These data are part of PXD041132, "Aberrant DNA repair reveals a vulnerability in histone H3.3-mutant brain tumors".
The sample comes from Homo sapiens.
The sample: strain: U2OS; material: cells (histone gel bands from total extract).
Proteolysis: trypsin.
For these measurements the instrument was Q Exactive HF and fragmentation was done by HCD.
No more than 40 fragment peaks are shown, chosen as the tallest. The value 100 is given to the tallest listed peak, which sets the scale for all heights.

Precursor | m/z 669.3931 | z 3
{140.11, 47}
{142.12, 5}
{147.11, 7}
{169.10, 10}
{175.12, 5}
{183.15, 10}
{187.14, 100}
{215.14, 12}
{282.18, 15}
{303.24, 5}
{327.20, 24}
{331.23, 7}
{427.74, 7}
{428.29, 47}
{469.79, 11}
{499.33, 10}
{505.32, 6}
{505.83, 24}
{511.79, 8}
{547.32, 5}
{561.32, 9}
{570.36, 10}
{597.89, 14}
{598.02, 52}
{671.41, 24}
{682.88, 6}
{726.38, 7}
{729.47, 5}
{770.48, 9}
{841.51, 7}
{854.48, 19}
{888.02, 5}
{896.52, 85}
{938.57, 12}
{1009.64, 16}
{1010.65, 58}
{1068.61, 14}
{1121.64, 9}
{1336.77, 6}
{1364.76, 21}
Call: TIPITREEKPAVTAAPK[Propionyl]K [0.90]
Modifications: propionylation on K17; Molecular formula: C90H156N24O27; Intensity explained: 62%; Bond coverage: 10 of 17; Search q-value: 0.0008; Protein: Alpha-crystallin B chain (CRYAB, P02511); Residues: 158-175; Order taken from the database: T1-I2, P3-K9
Peak identities:
| m/z | ion |
|---|---|
| 147.11 | y1 |
| 331.23 | y2 |
| 428.29 | y3 |
| 499.33 | y4 |
| 570.36 | y5 |
| 671.41 | y6 |
| 770.48 | y7 |
| 841.51 | y8 |
| 938.57 | y9 |
| 469.79 | y9++ |
| 896.52 | y16++ |
| 598.02 | y16+++ |
| 215.14 | b2 |
| 1068.61 | b9 |
| 327.20 | y6-H2O++ |
| 888.02 | y16-NH3++ |
| 187.14 | a2 |
| 169.10 | int(PA) |
| 282.18 | int(PK[Propionyl]) |
| 726.38 | int(PITREE) |